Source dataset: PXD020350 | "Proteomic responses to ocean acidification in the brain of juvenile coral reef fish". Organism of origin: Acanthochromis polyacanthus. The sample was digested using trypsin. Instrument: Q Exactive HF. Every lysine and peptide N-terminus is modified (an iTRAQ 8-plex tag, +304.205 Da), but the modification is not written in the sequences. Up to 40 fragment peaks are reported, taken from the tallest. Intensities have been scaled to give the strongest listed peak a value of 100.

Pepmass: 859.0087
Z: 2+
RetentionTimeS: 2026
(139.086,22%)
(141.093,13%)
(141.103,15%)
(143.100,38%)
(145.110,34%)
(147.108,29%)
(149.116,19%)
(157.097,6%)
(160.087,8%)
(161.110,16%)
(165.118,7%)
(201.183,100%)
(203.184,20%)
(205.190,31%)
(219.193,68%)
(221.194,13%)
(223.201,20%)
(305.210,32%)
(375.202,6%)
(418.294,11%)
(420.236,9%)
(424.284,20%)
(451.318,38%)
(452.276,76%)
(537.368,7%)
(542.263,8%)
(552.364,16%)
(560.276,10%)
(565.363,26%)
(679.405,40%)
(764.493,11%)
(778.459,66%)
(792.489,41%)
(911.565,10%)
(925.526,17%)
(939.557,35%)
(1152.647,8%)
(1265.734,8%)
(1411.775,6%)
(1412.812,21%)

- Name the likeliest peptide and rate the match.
  FINLFPETK
Confidence: almost certain

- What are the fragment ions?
  y1 +K 451.318
y2 +T 552.364
y4 +PE 778.459
y5 +F 925.526
y7 +NL 1152.647
y8 +I 1265.734
b1 +F 452.276
b2 +I 565.363
b3 +N 679.405
b4 +L 792.489
b5 +F 939.557
a1 424.284
a2 537.368
a4 764.493
a5 911.565
int. NLF 375.202
cleaved tag 305.210

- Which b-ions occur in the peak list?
  b1, b2, b3, b4 and b5.

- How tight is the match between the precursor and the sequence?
  Calculation gives m/z 859.0109, hence an error of -2.5 ppm.